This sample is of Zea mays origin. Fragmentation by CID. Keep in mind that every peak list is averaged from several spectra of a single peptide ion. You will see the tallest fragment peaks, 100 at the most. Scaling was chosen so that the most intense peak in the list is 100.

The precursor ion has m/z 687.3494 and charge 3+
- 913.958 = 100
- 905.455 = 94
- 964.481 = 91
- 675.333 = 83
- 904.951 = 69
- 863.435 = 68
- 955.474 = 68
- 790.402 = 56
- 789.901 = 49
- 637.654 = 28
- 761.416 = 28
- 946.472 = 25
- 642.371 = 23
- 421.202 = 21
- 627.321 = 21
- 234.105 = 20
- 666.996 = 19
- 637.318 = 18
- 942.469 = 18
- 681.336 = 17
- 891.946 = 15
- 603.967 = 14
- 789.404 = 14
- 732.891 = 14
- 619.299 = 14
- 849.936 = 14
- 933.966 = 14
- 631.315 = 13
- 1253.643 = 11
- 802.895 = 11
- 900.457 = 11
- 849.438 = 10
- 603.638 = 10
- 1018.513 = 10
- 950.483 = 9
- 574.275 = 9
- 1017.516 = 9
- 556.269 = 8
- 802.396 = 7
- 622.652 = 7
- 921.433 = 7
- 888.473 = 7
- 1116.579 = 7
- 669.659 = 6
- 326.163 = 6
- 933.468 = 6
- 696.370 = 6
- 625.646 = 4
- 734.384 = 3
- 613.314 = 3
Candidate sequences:
1. KYEPTIGVEVHPLDFTTN, confident, 99%
Mods: none
Intensity explained: 73%
Stretches of unproven order: K1-E3, P4-T5, I6-G7, P12-D14
Peak assignments: 234.11 -> y2 | 421.20 -> b3 | 619.30 -> b5 | 789.40 -> b7 | 888.47 -> b8 | 1017.52 -> b9 | 1116.58 -> b10 | 1253.64 -> b11 | 627.32 -> b11(2+) | 789.90 -> b14(2+) | 863.44 -> b15(2+) | 913.96 -> b16(2+) | 964.48 -> b17(2+) | 904.95 -> b16-18(2+) | 955.47 -> b17-18(2+) | 761.42 -> a7 | 681.34 -> parent-18(3+) | 326.16 -> int(PLD) | 574.28 -> int(PLDFT) | 675.33 -> int(PLDFTT) | 790.40 -> b14(2+) iso1 | 905.46 -> b16-18(2+) iso1 | 1018.51 -> b9 iso1